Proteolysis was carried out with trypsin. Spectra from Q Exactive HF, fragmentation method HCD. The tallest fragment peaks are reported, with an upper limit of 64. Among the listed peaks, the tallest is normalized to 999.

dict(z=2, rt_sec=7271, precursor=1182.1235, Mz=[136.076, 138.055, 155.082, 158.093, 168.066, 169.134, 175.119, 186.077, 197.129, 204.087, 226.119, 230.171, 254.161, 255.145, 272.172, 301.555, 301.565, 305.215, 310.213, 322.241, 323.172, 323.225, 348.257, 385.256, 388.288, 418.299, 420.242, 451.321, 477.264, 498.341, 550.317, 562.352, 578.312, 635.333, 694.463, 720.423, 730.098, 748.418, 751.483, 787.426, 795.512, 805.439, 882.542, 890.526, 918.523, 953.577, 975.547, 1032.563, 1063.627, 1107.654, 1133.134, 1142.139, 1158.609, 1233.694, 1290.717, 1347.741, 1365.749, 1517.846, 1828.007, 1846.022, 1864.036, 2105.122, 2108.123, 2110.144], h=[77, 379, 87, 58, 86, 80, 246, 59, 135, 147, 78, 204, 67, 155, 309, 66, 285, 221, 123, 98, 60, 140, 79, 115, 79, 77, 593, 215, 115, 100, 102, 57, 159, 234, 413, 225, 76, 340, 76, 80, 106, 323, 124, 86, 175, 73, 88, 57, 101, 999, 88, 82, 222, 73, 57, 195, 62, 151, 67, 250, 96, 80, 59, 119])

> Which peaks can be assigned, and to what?
mz,ion
155.082,PG internal
158.093,y1-NH3
169.134,PV-CO internal
175.119,y1
197.129,PV internal
226.119,PGA internal
254.161,y2-H2O
255.145,y2-NH3
272.172,y2
305.215,tag ion
310.213,PVL internal
385.256,y3
420.242,b1
477.264,b2
498.341,y4
550.317,a3
578.312,b3
635.333,b4
694.463,y6
720.423,a5
748.418,b5
787.426,b6-H2O
795.512,y7
805.439,b6
882.542,y8
890.526,a7
918.523,b7
953.577,y9
975.547,b8
1032.563,b9
1107.654,y11
1133.134,parent-H3PO4 2+
1158.609,b11-H3PO4
1233.694,y13-H3PO4
1290.717,y14-H3PO4
1347.741,y15-H3PO4
1517.846,y17-H3PO4
1846.022,y21-H3PO4

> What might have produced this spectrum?
(tmtpro)-DGTGLGLGGGS(ph)PGASTPVLLPR
Est. probability: 99%

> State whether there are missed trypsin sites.
Zero.

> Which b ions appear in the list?
b1, b2, b3, b4, b5, b6, b7, b8 and b9.

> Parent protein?
FHF complex subunit HOOK-interacting protein 1B (Fhip1b, Q3U2I3), residues 890 to 911.